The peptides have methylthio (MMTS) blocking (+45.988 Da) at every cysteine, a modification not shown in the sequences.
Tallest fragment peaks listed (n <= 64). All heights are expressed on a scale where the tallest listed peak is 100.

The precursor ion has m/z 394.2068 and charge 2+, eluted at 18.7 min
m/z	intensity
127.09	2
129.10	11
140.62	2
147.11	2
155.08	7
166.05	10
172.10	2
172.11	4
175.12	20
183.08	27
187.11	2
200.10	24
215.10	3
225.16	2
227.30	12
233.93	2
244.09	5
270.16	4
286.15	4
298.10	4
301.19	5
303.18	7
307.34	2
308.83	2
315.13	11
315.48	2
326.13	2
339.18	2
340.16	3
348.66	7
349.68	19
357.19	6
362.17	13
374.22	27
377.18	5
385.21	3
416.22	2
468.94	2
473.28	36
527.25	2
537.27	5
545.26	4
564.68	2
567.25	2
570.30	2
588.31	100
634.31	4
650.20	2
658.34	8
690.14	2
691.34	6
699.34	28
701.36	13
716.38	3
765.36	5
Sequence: AQDVAQR
ID confidence: 99%
Modifications: none | Chemical formula: C31H54N12O12 | Bond coverage: 6 of 6 | Neutral mass: 786.399 Da | Residues the ladder does not order: none
Annotated peaks: 172.11 [a2], 175.12 [y1], 183.08 [b2-NH3], 187.11 [int(DV-CO)], 200.10 [b2], 215.10 [int(DV)], 244.09 [int(QD)], 286.15 [y2-NH3], 298.10 [b3-NH3], 303.18 [y2], 315.13 [b3], 349.68 [y6-H2O++], 357.19 [y3-NH3], 374.22 [y3], 473.28 [y4], 570.30 [y5-H2O], 588.31 [y5], 699.34 [y6-NH3], 716.38 [y6]

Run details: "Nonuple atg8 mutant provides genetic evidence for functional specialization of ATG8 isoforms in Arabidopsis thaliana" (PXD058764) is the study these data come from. Sampled organism(s): Arabidopsis thaliana. Recorded for this sample: strain: Col-0; material: seedlings, 7-day-old; extract: streptavidin pull-down of biotinylated proteins, on-bead trypsin digest. The proteins were cleaved with trypsin. Instrument used: Orbitrap Exploris 480. Fragmentation used: HCD.